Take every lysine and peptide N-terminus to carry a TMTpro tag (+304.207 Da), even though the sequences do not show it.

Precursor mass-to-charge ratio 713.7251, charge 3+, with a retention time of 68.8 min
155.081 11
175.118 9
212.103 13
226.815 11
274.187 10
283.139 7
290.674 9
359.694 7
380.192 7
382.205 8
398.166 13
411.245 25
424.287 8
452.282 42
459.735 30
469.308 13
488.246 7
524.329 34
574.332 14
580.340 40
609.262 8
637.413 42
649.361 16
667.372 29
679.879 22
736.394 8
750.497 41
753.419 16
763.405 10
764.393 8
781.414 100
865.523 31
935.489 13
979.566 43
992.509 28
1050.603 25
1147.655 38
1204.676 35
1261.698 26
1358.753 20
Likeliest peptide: FQSNPGGPANDIILHVR
Est. probability: 0.99
Other possibilities: none close
Modified residues: only the fixed ones; Calculated mass: 2138.1557 Da; Error: -1.1 ppm; Share of listed intensity explained: 88%; Cleavages seen: 16 of 16; Protein's organism: Bdellovibrio bacteriovorus; Measured neutral mass: 2138.153 Da; Residues whose order the peaks leave open: none
Explained peaks:
y1 +R 175.12
y2 +V 274.19
y3 +H 411.25
y4 +L 524.33
y5 +I 637.41
y6 +I 750.50
y7 +D 865.52
y8 +N 979.57
y9 +A 1050.60
y10 +P 1147.66
y10++ 574.33
y11 +G 1204.68
y12 +G 1261.70
y13 +P 1358.75
y13++ 679.88
b1 +F 452.28
b2 +Q 580.34
b3 +S 667.37
b4 +N 781.41
b6 +PG 935.49
b7 +G 992.51
b3-H2O 649.36
b4-H2O 763.41
b4-NH3 764.39
a1 424.29
a4 753.42
internal PG 155.08
internal NP 212.10
internal PAN 283.14
internal PGGPA 380.19
internal PAND 398.17

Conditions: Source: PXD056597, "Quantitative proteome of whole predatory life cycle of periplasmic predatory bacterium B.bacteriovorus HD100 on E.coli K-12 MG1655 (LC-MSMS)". This sample is of Bdellovibrio bacteriovorus HD100 origin. Sample conditions: strain: HD100 and K-12 MG1655; material: cell pellet; genotype: wild type; medium: Ca/HEPES buffer. Protein digestion was performed with trypsin. Mass spectrometer: Orbitrap Fusion Lumos.